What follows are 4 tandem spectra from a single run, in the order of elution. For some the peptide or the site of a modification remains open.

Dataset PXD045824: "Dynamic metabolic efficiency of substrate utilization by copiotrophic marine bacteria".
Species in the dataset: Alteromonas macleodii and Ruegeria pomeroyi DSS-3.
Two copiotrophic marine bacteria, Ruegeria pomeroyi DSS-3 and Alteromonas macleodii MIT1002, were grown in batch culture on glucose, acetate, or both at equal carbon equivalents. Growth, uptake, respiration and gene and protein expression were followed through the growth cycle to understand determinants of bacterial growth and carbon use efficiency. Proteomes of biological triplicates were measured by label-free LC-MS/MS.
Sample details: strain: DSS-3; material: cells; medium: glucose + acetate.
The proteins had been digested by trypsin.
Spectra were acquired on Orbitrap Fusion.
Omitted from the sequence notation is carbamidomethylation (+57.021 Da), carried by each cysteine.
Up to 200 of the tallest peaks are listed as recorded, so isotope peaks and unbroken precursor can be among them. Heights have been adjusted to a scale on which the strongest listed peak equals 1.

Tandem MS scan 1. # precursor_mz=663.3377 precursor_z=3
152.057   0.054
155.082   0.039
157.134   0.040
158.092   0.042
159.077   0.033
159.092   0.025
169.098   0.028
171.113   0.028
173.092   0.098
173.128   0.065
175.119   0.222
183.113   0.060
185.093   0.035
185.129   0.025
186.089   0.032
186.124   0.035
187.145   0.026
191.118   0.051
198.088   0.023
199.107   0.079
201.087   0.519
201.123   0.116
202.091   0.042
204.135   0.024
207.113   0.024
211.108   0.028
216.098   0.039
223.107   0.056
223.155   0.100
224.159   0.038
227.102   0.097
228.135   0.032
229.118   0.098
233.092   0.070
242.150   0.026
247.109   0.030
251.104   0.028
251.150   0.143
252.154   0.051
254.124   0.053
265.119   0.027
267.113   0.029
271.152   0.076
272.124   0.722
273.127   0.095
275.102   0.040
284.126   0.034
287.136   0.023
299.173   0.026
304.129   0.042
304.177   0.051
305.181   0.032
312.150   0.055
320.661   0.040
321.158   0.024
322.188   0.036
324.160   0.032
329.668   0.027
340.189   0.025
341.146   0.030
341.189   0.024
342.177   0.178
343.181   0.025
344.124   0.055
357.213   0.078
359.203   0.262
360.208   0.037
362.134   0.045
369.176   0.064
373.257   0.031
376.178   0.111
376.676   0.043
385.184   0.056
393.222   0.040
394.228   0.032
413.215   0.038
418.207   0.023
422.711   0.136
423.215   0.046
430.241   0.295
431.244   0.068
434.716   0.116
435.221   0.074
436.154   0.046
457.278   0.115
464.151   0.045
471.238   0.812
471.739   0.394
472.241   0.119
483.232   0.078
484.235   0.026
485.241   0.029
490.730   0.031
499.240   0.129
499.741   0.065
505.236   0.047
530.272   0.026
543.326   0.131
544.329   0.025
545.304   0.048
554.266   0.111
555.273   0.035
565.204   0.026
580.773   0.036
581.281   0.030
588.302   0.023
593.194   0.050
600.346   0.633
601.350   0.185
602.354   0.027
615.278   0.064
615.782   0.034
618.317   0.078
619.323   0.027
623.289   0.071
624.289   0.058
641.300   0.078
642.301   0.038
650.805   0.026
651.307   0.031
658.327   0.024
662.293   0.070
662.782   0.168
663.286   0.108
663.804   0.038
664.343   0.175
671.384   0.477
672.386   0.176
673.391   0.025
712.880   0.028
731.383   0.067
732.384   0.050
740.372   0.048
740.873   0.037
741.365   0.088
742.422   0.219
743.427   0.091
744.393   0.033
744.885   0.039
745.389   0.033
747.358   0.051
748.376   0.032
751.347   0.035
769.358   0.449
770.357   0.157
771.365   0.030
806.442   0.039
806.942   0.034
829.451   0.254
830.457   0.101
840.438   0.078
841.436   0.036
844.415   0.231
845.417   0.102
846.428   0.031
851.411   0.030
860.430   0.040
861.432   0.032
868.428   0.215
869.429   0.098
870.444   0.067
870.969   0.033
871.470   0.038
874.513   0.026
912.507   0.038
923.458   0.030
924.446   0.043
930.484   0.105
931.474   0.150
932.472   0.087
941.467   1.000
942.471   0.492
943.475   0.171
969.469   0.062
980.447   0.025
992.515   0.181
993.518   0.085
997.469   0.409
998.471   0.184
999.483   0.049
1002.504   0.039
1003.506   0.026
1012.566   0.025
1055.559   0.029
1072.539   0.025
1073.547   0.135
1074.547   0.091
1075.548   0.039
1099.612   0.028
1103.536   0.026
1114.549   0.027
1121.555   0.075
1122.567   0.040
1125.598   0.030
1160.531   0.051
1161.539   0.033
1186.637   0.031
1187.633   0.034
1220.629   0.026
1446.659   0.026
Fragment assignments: no ion series assigned
Peptide candidates: no confident match

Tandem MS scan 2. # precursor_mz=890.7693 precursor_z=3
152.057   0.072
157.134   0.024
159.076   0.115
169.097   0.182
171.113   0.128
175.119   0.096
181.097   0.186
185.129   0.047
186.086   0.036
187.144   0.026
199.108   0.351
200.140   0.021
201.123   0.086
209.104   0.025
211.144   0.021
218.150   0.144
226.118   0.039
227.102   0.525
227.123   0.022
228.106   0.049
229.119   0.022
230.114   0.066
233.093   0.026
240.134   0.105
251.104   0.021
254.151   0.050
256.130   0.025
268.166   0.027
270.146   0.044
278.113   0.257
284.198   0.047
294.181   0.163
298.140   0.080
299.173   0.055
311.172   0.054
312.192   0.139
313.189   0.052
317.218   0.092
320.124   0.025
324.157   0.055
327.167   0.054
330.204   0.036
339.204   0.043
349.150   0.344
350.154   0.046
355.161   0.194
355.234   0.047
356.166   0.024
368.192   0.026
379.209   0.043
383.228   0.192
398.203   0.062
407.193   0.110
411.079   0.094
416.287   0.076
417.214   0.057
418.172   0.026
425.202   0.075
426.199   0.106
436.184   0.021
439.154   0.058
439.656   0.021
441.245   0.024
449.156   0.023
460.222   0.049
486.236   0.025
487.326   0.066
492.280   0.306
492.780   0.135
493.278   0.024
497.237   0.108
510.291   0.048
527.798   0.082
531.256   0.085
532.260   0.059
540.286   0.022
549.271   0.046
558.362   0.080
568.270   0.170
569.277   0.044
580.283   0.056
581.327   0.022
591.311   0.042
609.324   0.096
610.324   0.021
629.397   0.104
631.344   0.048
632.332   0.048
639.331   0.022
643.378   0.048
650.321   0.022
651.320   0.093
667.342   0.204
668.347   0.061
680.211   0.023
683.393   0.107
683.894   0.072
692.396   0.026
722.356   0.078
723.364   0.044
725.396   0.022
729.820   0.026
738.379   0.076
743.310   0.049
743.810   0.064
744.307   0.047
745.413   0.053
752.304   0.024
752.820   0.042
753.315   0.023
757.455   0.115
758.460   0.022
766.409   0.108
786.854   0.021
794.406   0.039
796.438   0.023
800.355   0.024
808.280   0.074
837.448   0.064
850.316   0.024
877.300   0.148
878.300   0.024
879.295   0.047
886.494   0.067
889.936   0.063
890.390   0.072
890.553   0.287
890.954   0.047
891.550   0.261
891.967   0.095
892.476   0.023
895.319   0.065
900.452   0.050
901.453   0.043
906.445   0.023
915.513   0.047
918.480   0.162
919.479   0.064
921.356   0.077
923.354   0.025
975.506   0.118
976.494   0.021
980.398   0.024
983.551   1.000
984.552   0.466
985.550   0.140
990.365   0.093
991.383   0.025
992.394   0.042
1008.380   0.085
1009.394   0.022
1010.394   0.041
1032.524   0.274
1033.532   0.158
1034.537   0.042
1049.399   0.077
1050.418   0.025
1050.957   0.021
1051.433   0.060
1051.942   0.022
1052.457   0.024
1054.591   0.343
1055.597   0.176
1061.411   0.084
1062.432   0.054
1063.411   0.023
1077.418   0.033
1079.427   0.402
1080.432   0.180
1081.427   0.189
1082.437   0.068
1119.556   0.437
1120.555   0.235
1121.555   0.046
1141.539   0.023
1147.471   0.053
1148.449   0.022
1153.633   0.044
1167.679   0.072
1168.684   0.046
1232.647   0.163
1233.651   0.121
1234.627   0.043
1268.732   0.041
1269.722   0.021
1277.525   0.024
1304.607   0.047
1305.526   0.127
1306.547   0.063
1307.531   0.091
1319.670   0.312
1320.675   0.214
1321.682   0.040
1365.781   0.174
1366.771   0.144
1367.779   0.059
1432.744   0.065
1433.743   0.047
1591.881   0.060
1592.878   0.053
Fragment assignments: no ion series assigned
Peptide candidates: unknown

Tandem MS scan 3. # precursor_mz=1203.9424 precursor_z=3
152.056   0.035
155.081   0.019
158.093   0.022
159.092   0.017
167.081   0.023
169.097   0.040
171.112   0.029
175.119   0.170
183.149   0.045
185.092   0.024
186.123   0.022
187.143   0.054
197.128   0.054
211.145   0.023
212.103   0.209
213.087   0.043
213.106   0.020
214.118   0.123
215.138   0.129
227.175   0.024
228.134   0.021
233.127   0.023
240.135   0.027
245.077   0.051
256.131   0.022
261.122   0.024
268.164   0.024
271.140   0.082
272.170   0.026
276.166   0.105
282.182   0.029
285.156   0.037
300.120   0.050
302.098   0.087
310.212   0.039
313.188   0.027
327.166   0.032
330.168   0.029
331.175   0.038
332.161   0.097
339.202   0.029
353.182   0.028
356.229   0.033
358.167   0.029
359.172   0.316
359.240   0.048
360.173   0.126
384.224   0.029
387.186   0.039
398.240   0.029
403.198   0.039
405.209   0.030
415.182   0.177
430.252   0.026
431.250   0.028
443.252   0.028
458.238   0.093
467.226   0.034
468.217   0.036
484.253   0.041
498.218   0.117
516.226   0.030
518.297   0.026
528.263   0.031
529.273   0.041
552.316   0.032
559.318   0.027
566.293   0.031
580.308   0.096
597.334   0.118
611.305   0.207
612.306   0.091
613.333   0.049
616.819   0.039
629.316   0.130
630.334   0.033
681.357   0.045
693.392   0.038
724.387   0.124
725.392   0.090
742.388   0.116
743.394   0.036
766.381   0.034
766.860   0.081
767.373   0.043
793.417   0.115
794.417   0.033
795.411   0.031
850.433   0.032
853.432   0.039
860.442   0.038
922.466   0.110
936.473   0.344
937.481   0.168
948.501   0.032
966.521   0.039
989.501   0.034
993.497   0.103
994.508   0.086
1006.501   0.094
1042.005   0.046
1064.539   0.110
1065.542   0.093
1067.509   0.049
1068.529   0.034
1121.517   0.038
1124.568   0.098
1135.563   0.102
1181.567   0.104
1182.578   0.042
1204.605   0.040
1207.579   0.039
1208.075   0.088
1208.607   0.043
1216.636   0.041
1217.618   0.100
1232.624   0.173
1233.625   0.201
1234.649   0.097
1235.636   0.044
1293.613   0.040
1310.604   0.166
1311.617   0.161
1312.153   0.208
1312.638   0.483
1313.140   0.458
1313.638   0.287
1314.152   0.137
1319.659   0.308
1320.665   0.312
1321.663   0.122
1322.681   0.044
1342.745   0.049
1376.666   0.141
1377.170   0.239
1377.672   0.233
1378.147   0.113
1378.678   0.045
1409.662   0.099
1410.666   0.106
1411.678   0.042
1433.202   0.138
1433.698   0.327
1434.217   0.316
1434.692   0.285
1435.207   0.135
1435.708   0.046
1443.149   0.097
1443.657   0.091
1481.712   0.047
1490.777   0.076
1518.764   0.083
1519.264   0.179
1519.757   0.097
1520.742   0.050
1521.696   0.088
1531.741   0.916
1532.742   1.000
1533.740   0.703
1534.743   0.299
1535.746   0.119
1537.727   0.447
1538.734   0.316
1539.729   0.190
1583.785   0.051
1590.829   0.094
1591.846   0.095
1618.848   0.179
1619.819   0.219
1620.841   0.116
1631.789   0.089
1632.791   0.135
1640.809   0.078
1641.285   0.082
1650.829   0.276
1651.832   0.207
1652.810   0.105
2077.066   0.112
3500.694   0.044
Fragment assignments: no ion series assigned
Peptide candidates: unknown

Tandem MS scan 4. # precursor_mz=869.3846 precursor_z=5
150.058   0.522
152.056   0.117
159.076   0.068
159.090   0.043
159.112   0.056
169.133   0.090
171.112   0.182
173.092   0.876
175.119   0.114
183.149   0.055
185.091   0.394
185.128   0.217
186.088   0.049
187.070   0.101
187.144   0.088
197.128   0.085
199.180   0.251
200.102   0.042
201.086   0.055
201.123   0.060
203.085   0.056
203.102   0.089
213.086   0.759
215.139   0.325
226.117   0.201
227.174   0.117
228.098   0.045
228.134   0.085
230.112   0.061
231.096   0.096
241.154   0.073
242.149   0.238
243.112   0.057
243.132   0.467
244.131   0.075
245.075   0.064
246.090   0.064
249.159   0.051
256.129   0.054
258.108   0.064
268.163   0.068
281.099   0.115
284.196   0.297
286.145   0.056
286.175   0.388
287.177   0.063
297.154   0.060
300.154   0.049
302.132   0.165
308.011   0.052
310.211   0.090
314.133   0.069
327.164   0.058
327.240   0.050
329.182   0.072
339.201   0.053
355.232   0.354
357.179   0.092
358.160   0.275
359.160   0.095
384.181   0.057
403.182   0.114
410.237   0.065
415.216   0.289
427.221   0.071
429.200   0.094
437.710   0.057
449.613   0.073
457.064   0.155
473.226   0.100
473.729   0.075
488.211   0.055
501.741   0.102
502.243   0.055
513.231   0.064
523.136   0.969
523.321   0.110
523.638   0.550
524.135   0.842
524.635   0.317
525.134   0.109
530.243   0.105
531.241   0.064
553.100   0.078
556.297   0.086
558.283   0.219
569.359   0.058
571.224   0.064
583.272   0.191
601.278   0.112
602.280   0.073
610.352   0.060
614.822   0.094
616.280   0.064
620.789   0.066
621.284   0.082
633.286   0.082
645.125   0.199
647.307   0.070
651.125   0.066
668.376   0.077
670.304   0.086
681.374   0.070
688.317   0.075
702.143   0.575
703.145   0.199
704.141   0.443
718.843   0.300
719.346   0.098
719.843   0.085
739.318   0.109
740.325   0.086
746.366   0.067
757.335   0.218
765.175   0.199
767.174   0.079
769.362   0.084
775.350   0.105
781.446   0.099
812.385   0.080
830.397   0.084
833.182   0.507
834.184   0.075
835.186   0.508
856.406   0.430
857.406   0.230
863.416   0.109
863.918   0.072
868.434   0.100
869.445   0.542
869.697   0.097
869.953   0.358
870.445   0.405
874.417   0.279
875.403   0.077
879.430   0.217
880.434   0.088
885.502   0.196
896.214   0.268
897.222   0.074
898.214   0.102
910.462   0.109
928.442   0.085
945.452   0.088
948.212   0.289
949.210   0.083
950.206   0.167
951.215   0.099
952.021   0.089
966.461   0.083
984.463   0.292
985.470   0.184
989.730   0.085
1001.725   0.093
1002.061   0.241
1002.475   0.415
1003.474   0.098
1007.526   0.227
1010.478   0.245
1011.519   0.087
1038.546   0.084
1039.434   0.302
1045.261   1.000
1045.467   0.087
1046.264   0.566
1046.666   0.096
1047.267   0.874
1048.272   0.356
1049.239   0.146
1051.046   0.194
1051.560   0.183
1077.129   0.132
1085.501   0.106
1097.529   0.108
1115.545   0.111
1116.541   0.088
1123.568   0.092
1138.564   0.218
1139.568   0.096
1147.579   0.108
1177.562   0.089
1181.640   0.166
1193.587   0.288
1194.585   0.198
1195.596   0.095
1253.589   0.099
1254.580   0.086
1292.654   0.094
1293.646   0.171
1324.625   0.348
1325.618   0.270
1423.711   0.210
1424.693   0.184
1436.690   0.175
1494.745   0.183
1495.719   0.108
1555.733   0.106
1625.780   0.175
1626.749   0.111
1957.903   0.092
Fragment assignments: no ion series assigned
Peptide candidates: unknown